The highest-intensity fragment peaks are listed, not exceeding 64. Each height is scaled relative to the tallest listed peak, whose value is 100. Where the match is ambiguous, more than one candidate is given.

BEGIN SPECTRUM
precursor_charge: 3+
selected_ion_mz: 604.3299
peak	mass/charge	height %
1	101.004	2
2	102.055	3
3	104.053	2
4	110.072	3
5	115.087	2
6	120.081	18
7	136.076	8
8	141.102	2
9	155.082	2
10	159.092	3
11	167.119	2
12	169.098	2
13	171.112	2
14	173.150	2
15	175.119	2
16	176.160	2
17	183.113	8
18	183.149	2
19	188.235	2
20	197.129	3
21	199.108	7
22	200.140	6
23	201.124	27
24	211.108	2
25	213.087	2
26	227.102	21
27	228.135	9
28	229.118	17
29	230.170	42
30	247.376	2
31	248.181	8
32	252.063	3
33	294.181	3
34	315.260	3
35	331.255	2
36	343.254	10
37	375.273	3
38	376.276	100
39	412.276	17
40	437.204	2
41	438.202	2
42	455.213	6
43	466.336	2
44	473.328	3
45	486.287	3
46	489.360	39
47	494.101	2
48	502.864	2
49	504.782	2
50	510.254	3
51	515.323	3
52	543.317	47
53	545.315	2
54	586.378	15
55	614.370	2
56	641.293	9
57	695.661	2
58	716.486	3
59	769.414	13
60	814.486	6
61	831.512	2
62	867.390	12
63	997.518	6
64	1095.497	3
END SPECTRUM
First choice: (+229.16)-IS(+79.97)MPEIDLNLK(+229.16) (prob. 99%)
Molecular formula: C72[13C]8H138N15[15N]2O25PS
Matched intensity: 79%
Species: Homo sapiens
Measured neutral mass: 1809.968 Da
Residues the ladder does not order: P4-E5, L8-N9
Matched peaks:
376.276: y1
489.360: y2
716.486: y4
831.512: y5
343.254: b1
510.254: b2
641.293: b3
867.390: b5
1095.497: b7
586.378: y3-NH3
814.486: y5-NH3
412.276: b2-H3PO4
543.317: b3-H3PO4
769.414: b5-H3PO4
997.518: b7-H3PO4
315.260: a1
199.108: int(PE-CO)
200.140: int(LN-CO)
201.124: int(ID-CO)
227.102: int(PE)
228.135: int(LN)
229.118: int(ID)
455.213: int(PEID)
102.055: immonium E
104.053: immonium M
230.170: tag ion

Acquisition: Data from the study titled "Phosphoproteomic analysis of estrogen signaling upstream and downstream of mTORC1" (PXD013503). Biological source: Homo sapiens. Sample details: strain: MCF-7; material: cells; mixed conditions: estrogen; estrogen plus rapamycin. Acquired on Q Exactive.